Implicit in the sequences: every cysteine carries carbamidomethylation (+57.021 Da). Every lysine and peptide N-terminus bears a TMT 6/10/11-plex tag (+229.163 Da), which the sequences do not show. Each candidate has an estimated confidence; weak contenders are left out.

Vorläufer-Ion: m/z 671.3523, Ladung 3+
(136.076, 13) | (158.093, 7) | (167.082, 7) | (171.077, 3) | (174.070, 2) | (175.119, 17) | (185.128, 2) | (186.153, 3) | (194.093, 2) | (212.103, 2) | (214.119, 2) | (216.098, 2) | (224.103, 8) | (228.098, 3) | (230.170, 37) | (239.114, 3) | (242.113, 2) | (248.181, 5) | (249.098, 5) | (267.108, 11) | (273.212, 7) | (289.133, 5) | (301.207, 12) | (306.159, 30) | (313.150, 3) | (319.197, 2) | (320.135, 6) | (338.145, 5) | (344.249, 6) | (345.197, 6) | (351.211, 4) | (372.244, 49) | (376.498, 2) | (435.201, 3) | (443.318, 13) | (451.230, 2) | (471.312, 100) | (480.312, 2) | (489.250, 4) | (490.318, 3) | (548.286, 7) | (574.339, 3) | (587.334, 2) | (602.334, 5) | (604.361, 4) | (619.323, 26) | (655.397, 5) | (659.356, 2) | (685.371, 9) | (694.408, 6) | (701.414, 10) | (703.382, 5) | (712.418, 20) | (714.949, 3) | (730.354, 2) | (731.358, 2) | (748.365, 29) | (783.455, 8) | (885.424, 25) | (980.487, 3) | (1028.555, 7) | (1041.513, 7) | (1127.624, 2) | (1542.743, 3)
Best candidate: AAVPSGASTGVHEALEMR [confident]
Modifications: only the fixed ones
Molecular formula: C82[13C]4H143N24[15N]O28S
Mass error: -0.4 ppm
Measured neutral mass: 2011.035 Da
Order not fixed by the main ion series: P4-S5, S8-T9
Annotated peaks:
- y1-NH3, 158.09
- y1, 175.12
- int AL, 185.13
- int SGA, 216.10
- int PSG-H2O, 224.10
- tag ion, 230.17
- int HE-CO, 239.11
- int PSG, 242.11
- int HE-H2O, 249.10
- int HE, 267.11
- a1, 273.21
- y2-NH3, 289.13
- b1, 301.21
- y2, 306.16
- int PSGA, 313.15
- int HEA-H2O, 320.14
- int HEA, 338.15
- a2, 344.25
- b2, 372.24
- y3, 435.20
- a3, 443.32
- int HEAL, 451.23
- b3, 471.31
- y4, 548.29
- y5, 619.32
- b5, 655.40
- b6-H2O, 694.41
- b6, 712.42
- y6-H2O, 730.35
- y6, 748.37
- b7, 783.46
- y7, 885.42
- b10, 1028.56
- y9, 1041.51
- b11, 1127.62

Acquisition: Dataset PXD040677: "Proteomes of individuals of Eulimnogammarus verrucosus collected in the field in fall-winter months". Experimental condition: organism: Eulimnogammarus verrucosus; material: whole body; setting: lake littoral, field collected. Enzyme used for proteolysis: trypsin. Instrument: Q Exactive HF. Fragment peaks have been charge-reduced to 1+ wherever their charge could be determined.